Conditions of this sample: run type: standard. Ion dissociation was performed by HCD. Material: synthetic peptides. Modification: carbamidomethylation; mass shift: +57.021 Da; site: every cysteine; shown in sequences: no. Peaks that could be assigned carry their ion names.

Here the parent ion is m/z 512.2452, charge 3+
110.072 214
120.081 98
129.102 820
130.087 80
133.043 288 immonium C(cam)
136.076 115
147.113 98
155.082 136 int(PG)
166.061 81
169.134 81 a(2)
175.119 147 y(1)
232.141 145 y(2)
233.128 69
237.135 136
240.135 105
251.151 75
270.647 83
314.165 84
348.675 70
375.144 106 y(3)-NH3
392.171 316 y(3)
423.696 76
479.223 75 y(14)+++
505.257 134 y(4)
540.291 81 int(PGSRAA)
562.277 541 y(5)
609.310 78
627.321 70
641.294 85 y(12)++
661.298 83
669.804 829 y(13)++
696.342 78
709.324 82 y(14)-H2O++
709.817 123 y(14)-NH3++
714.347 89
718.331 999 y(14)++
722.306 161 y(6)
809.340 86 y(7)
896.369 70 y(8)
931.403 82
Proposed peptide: VPGSRAASSCGLCGR (0.99)
PTMs: only the fixed ones; Matched intensity: 63%; Bond coverage: 11 of 14; Residues whose order the peaks leave open: S4-A7